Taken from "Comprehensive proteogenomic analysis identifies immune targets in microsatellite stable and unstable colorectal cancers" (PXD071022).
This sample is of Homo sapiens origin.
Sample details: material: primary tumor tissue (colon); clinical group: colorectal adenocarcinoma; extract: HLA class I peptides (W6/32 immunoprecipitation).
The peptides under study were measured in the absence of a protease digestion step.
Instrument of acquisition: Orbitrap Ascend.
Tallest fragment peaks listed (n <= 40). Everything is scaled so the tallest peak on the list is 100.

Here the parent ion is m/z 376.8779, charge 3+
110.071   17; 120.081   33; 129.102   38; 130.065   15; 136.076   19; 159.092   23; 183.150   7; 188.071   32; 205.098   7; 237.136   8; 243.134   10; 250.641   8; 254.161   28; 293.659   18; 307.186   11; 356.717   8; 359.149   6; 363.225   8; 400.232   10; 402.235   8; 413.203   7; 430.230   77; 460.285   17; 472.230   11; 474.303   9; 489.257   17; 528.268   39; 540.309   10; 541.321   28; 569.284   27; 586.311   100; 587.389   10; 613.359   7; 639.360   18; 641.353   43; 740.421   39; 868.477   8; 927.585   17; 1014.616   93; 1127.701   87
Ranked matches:
* KVSDLPRQW: secure, 99%
PTMs: none
Elemental formula: C51H81N15O14
Theoretical neutral mass: 1127.6087 Da
Error: +2.8 ppm
Share of listed intensity explained: 30%
Backbone bonds with an ion: 4 of 8
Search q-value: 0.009
Protein's organism: Homo sapiens
Neutral mass: 1127.612 Da
Residues the ladder does not order: K1-D4, R7-Q8
Ion assignments: y4 586.31, b4 430.23, y4-NH3 569.28, imm(W) 159.09, y4 2+ 293.66, y3 489.26, y3-NH3 472.23, a4 402.24, b4-NH3 413.20, y1 205.10